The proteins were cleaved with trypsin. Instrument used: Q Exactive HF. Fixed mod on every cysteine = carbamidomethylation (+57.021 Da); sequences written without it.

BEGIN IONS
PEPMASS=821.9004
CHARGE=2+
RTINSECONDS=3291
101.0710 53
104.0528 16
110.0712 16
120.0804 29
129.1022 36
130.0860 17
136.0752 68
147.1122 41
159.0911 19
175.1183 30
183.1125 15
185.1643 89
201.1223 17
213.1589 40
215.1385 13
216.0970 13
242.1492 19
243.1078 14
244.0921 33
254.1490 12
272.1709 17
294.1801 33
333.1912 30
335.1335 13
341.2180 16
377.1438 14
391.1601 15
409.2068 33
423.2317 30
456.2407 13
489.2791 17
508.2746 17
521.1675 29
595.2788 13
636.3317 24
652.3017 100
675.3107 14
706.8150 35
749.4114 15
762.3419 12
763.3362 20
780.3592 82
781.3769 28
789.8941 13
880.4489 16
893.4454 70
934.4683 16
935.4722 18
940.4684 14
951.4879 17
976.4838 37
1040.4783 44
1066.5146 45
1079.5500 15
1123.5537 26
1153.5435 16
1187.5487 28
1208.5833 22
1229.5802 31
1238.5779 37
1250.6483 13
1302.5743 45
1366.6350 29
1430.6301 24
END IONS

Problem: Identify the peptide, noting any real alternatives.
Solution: VIQDFM(ox)IQGGDFTR
Conf.: firm

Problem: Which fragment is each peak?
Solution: 101.0710: imm Q, 104.0528: imm M, 120.0804: imm F, 175.1183: y1, 185.1643: a2, 213.1589: b2, 216.0970: internal-QD-CO, 242.1492: internal-IQ, 243.1078: internal-QGG, 244.0921: internal-QD, 341.2180: b3, 377.1438: internal-GGDF, 391.1601: internal-QDF, 423.2317: y3, 456.2407: b4, 595.2788: y5, 652.3017: y6, 706.8150: y12-H2O++, 762.3419: y7-H2O, 763.3362: y7-NH3, 780.3592: y7, 789.8941: p-CH4SO++, 893.4454: y8, 976.4838: y9-CH4SO, 1040.4783: y9, 1123.5537: y10-CH4SO, 1187.5487: y10, 1238.5779: y11-CH4SO, 1302.5743: y11, 1366.6350: y12-CH4SO, 1430.6301: y12